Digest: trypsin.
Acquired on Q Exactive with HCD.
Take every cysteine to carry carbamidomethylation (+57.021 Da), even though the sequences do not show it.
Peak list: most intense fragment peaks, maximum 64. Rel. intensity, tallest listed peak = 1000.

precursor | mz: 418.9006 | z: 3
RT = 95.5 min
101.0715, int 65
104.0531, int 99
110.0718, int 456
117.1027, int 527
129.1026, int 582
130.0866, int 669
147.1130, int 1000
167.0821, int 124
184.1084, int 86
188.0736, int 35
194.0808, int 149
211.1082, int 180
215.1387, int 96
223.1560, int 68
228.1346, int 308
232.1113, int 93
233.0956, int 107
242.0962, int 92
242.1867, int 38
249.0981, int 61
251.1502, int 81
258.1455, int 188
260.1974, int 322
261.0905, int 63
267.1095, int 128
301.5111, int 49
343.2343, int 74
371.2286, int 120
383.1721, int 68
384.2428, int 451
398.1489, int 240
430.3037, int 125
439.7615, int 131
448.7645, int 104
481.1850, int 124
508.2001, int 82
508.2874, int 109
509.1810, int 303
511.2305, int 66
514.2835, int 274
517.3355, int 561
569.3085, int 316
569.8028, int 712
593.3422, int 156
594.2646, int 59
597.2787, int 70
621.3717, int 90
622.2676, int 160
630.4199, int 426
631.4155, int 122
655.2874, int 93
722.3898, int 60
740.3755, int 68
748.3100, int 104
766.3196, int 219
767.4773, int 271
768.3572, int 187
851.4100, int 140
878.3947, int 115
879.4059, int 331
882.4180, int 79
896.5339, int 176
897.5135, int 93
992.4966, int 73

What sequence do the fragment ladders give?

The precursor, m/z 418.9006 with charge state 3+, has neutral mass 1253.680 Da.

y ions, from the C-terminus, starting at water plus a proton (19.018):
y1 147.1130: +128.0952 = K
y2 260.1974: +113.0844 = L/I
y4 430.3037: +170.1063 = a gap that may be A + V, or G + L/I (this step gives no order)
y5 517.3355: +87.0318 = S
y6 630.4199: +113.0844 = L/I
y7 767.4773: +137.0574 = H
The last y ion falls 487.21 short of MH+, which corresponds to a gap, left open

b fragments, read from the N-terminus, starting with one proton (1.007):
b2 228.1346: +227.1273 = a gap that may be A + R, or L/I + N, or Q + V (this step gives no order)
b? 882.4180: +654.2834 = a gap, left open
Last b -> MH+ - H2O (whole peptide): 354.26 = a gap, left open

Joining the ladders at b 228.1346 and y 767.4773: 260.08 = a gap that may be E + M (this step gives no order)
Joining the ladders at b 882.4180 and y 430.3037: 57.03 = G
Joining the ladders at b 882.4180 and y 260.1974: 113.08 = L/I

So far the sequence reads (227.1273 Da)(260.08 Da)HLSGLLK, with masses in place of the unread parts. Read L as L or I.

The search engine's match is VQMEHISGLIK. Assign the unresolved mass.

227.1273 Da is VQ, whose residues add up to 227.127.
260.08 Da is ME, whose residues add up to 260.083.
Its calculated mass is 1253.680 Da, and the precursor gives 1253.680.

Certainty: 99%
Explained peaks: y1 147.1130 | y10-NH3(2+) 569.8028 | y1-NH3 130.0866 | y1-H2O 129.1026 | y5 517.3355 | imm(H) 110.0718 | y7(2+) 384.2428 | y6 630.4199 | y2 260.1974 | y10-H2O(2+) 569.3085 | b2 228.1346 | y9(2+) 514.2835 | y7 767.4773 | internal-MEH 398.1489 | internal-ISG 258.1455 | b2-NH3 211.1082 | y8-H2O(2+) 439.7615 | internal-EH 267.1095 | y4 430.3037 | internal-ISGL 371.2286 | internal-ME-CO 233.0956 | y8(2+) 448.7645 | imm(M) 104.0531 | internal-HI 251.1502 | b8 882.4180 | internal-HI-CO 223.1560 | internal-MEHI 511.2305 | imm(Q) 101.0715 | internal-ME 261.0905 | internal-EH-H2O 249.0981 | y2-H2O 242.1867